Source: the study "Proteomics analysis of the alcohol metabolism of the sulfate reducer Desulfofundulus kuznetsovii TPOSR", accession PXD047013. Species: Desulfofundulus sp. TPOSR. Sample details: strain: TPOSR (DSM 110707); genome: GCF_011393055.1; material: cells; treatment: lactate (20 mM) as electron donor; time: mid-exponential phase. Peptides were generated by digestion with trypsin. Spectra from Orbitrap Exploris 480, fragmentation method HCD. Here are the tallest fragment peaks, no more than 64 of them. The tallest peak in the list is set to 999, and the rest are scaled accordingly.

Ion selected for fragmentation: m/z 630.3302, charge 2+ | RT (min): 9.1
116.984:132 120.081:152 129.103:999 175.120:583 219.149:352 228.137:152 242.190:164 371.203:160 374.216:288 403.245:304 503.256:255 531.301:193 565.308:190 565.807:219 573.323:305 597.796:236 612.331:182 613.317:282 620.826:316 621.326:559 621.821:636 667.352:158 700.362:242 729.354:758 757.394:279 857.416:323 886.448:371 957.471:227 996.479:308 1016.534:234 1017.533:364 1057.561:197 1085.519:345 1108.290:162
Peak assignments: 175.120 -> y1 +R | 374.216 -> y3 +AQ | 503.256 -> y4 +E | 729.354 -> y6 +PE | 857.416 -> y7 +Q | 403.245 -> b3 +FVR | 531.301 -> b4 +Q | 757.394 -> b6 +PE | 886.448 -> b7 +E | 957.471 -> b8 +A | 1085.519 -> b9 +Q | 996.479 -> y8-NH3 | 219.149 -> a2 | 621.326 -> parent-H2O++ | 621.821 -> parent-NH3++ | 120.081 -> imm(F)
Peptide: FVRQPEEAQR (confident)
PTMs: none | Molecular formula: C54H86N18O17 | Calculated monoisotopic mass: 1258.6418 Da | Error: +3.2 ppm | Cleavages seen: 6 of 9 | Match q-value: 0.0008 | From protein: 4Fe-4S dicluster domain-containing protein (SAMN02745219_00971, A0A1M6DM77) | Measured neutral mass: 1258.646 Da | Order not fixed by the main ion series: F1-R3, P5-E6